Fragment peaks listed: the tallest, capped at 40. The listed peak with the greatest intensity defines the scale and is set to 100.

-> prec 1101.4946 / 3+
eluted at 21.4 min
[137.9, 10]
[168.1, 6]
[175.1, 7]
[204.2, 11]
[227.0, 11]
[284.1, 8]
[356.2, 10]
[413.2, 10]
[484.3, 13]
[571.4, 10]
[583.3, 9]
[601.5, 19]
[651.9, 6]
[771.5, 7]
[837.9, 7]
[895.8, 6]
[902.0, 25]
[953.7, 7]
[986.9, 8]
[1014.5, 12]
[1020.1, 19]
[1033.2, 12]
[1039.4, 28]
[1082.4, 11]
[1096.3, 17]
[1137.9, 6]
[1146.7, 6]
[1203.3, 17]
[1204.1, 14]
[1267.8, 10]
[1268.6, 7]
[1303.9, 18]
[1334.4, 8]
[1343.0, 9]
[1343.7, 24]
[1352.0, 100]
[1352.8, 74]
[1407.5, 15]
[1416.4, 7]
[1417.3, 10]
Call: TSGPEEPAENQEETENEETSTNEAKSPVLR
Assignment confidence: 0.90
Competing matches: -
PTMs: none
Calculated mass: 3301.4706 Da
Mass error: -2.6 ppm
Matched intensity: 38%
Backbone bonds with an ion: 11 of 29
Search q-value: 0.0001
From protein: Endoplasmic reticulum junction formation protein lunapark (Lnpk, Q7TQ95)
Location: 379-408
Species: Mus musculus
Fragment matches:
175.1 y_1
484.3 y_4
571.4 y_5
651.9 y_12++
837.9 y_15++
1082.4 y_19++
1203.3 y_21++
1267.8 y_22++
1352.0 y_24++
1416.4 y_25++
1020.1 y_27+++
583.3 b_6-H2O
601.5 y_11++ or b_6

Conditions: Organism: Mus musculus. Sample conditions: strain: Swiss; material: brain synaptic membrane fraction; time: postnatal day 15; extract: immunoprecipitation, on-bead tryptic digest. Digestion of the proteins employed trypsin. MS/MS on Orbitrap Fusion Lumos, fragmentation by HCD. The fragment scans are low resolution (about ±0.5 m/z).